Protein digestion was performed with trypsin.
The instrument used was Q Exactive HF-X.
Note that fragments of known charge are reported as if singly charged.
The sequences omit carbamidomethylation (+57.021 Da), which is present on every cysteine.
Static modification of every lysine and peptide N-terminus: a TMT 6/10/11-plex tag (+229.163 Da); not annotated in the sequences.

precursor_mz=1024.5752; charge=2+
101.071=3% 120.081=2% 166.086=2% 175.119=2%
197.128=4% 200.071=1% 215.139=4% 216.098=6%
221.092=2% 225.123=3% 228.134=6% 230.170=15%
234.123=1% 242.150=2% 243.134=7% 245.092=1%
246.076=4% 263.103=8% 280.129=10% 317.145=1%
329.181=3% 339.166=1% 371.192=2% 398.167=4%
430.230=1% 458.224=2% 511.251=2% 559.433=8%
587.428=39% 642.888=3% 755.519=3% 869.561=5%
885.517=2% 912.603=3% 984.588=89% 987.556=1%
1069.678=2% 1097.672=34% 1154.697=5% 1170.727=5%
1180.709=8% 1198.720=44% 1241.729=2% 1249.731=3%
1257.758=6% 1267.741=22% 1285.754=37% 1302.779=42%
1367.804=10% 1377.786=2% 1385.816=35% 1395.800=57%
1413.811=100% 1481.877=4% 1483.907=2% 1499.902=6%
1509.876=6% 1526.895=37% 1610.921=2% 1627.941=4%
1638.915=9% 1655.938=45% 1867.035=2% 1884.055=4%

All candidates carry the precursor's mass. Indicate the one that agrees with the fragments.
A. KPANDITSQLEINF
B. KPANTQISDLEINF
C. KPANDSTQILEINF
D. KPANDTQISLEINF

Answer: A, KPANDITSQLEINF. Matched b and y fragment ions: 12 for A, 8 for B, 9 for C and 9 for D.

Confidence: confident
Assigned peaks: immonium Q at 101.071, immonium F at 120.081, y1 at 166.086, int. IT-H2O at 197.128, int. IT at 215.139, int. SQ at 216.098, int. LE-H2O at 225.123, int. IN at 228.134, whole tag at 230.170, int. QL at 242.150, int. LE at 243.134, y2-NH3 at 263.103, y2 at 280.129, int. TSQ at 317.145, int. SQL at 329.181, int. QLE at 371.192, int. PAND at 398.167, int. ITSQ at 430.230, int. SQLE at 458.224, int. PANDI at 511.251, a1 at 559.433, b1 at 587.428, b3 at 755.519, b4 at 869.561, b5 at 984.588, a6 at 1069.678, b6 at 1097.672, a7 at 1170.727, b7-H2O at 1180.709, b7 at 1198.720, a8 at 1257.758, b8-H2O at 1267.741, b8 at 1285.754, a9 at 1385.816, b9-H2O at 1395.800, b9 at 1413.811, b10-NH3 at 1509.876, b10 at 1526.895, a11 at 1627.941, b11-NH3 at 1638.915, b11 at 1655.938